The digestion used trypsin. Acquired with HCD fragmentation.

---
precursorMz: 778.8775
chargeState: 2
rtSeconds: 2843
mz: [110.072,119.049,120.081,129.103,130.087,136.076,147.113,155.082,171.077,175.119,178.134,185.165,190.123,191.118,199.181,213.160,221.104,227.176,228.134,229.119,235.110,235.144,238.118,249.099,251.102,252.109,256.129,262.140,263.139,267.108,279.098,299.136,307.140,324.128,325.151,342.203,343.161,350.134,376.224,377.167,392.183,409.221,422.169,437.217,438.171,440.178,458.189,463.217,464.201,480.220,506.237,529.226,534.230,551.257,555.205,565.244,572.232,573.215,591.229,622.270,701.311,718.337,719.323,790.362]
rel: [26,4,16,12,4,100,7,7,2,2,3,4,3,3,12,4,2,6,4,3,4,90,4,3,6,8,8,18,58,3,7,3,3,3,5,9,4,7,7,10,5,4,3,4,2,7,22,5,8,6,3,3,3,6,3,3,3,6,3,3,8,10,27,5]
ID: YVLLDYAPGTSN[Deamidated]DK
Certainty: confident
PTMs: deamidation on N12 | Formula: C70H105N15O25 | Intensity explained: 76% | Bonds covered: 10 of 13 | Neutral mass: 1555.740 Da | Residues the ladder does not order: Y1-V2, L4-Y6
Annotation: 147.113 = y1, 262.140 = y2, 377.167 = y3, 464.201 = y4, 565.244 = y5, 622.270 = y6, 719.323 = y7, 790.362 = y8, 263.139 = b2, 376.224 = b3, 129.103 = y1-H2O, 130.087 = y1-NH3, 701.311 = y7-H2O, 235.144 = a2, 155.082 = int. PG, 185.165 = int. VL-CO, 199.181 = int. LL-CO, 213.160 = int. VL, 227.176 = int. LL, 229.119 = int. LD, 235.110 = int. YA, 238.118 = int. PGT-H2O, 251.102 = int. DY-CO, 256.129 = int. PGT, 279.098 = int. DY, 342.203 = int. LLD, 343.161 = int. PGTS, 350.134 = int. DYA, 392.183 = int. LDY, 458.189 = int. PGTSN[Deamidated], 463.217 = int. LDYA, 573.215 = int. PGTSN[Deamidated]D, 136.076 = imm. Y